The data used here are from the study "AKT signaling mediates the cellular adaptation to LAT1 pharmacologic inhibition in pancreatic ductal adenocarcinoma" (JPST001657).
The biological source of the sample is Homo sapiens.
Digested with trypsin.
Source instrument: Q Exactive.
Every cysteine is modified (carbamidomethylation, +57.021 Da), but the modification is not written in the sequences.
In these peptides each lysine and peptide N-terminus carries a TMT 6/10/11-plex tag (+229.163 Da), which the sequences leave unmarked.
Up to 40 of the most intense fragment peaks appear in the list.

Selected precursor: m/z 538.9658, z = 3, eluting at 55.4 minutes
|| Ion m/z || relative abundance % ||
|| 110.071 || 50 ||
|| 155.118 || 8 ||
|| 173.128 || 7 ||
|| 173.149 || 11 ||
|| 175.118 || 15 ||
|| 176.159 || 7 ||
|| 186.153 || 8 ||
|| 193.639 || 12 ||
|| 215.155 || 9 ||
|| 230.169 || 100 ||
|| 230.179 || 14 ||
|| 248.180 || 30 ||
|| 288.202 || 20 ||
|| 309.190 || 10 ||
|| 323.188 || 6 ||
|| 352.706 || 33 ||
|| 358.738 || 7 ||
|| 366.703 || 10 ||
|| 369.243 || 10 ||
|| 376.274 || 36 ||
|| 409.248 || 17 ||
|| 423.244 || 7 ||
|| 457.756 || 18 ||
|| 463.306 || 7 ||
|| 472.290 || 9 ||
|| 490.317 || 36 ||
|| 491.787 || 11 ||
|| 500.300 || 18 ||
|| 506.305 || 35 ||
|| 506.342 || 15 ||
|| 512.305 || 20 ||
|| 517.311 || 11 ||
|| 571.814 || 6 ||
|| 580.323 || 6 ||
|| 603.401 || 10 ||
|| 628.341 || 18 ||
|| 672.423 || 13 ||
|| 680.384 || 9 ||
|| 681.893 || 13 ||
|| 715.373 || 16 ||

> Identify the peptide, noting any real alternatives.
RMQSLS[Phospho]LNK, 99%

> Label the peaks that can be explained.
ion	m/z
b1^2+	193.639
tag ion	230.169
b3^2+	323.188
b4^2+	366.703
y1	376.274
b5^2+	423.244
b6-H3PO4^2+	457.756
y2	490.317
p-H3PO4^3+	506.305
b2	517.311
y3	603.401
b3-NH3	628.341
y4-H3PO4	672.423
b4-NH3	715.373

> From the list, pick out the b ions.
b1, b2, b3, b4 and b5.